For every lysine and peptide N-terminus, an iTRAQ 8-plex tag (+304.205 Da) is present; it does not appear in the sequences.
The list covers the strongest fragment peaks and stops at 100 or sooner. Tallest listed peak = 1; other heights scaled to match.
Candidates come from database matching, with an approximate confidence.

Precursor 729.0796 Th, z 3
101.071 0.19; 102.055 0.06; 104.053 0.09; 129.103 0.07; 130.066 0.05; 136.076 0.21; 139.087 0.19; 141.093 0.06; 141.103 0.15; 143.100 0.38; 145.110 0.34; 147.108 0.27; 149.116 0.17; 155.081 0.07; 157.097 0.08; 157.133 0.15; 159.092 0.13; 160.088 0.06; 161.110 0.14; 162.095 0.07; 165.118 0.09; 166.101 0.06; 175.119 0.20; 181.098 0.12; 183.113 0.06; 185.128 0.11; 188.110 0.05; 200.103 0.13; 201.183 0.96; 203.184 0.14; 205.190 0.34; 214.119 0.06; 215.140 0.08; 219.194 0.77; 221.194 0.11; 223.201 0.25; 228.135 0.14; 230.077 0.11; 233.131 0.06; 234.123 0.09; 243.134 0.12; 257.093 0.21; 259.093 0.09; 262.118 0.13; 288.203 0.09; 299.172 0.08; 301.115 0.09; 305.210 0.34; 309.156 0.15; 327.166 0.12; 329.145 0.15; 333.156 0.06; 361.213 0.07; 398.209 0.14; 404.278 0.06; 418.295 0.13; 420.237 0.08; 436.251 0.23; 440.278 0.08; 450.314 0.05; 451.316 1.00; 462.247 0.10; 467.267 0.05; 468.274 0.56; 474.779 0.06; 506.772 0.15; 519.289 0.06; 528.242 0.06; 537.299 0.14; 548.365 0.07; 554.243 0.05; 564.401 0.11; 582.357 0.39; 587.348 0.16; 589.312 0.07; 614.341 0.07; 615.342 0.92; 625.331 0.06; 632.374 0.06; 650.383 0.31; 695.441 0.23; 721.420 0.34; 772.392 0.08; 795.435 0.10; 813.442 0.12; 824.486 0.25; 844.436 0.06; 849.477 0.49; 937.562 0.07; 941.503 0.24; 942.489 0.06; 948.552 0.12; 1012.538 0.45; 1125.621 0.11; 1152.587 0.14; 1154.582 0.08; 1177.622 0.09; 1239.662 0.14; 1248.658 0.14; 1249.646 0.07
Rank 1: MTLAQVNDAIELMK, probability 0.99
Mods: only the fixed ones
Molecular formula: C81[13C]14H165N23[15N]2O28S2
Explained intensity: 29%
Bond coverage: 12 of 13
Protein: Alcohol dehydrogenase 1-like (A0A3Q1GS87)
Protein positions: 338-351
Species: Acanthochromis polyacanthus
Residues the ladder does not order: N7-D8
Interpreted peaks: 451.316 is y(1) +K | 582.357 is y(2) +M | 695.441 is y(3) +L | 824.486 is y(4) +E | 937.562 is y(5) +I | 436.251 is b(1) +M | 537.299 is b(2) +T | 650.383 is b(3) +L | 721.420 is b(4) +A | 849.477 is b(5) +Q | 948.552 is b(6) +V | 1177.622 is b(8) +ND | 1248.658 is b(9) +A | 519.289 is b(2)-H2O | 632.374 is b(3)-H2O | 299.172 is int(AQV) | 301.115 is int(NDA) | 329.145 is int(VND) | 101.071 is imm. Q | 102.055 is imm. E | 104.053 is imm. M | 305.210 is tag ion

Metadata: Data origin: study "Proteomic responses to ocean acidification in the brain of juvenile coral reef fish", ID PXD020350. The biological material was derived from Acanthochromis polyacanthus. Sample details: material: whole brain; time: juvenile, 5 weeks old; extract: protein, tryptic peptides, SCX fractionated; mixed channels: control and elevated CO2 (short-term, long-term, inter-generational) for sensitive and tolerant parental phenotypes. Protease: trypsin. For these measurements the instrument was Q Exactive HF.